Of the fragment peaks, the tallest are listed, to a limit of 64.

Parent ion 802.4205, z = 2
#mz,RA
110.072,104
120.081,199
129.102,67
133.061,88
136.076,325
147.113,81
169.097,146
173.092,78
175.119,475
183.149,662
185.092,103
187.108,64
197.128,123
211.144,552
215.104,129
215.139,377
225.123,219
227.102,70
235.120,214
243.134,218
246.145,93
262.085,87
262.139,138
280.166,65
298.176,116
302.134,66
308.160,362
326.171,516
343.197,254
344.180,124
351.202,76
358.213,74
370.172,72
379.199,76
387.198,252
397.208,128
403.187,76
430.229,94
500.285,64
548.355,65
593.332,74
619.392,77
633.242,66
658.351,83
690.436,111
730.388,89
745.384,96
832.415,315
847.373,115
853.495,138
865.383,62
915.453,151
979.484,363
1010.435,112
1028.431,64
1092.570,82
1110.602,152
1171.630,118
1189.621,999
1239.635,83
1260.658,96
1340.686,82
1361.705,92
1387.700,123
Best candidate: ELTAPLFSSSALPDR
Reliability: 99%
Alternative assignments: n/a
PTMs: none
Formula: C71H114N18O24
Calculated monoisotopic mass: 1602.8253 Da
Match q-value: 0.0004
Precursor neutral mass: 1602.826 Da
Fragment ions: 175.119 is y(1) +R, 387.198 is y(3) +PD, 500.285 is y(4) +L, 658.351 is y(6) +SA, 745.384 is y(7) +S, 832.415 is y(8) +S, 979.484 is y(9) +F, 1092.570 is y(10) +L, 1189.621 is y(11) +P, 1260.658 is y(12) +A, 1361.705 is y(13) +T, 243.134 is b(2) +EL, 344.180 is b(3) +T, 370.172 is y(3)-NH3, 225.123 is b(2)-H2O, 326.171 is b(3)-H2O, 397.208 is b(4)-H2O, 215.139 is a(2), 169.097 is internal-AP, 173.092 is internal-TA, 183.149 is internal-PL-CO, 211.144 is internal-PL, 358.213 is internal-PLF, 120.081 is immonium F

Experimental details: Species listed for the study: Spodoptera frugiperda and Trichoplusia ni. Sample conditions: strain: Sf21; material: cells; extract: tryptic peptides, high pH reversed-phase prefractionated; method: MaxQuant Andromeda peak list, HCD FTMS. The digesting enzyme was trypsin. Fragment m/z values are singly charged equivalents where a charge could be assigned, and as recorded otherwise.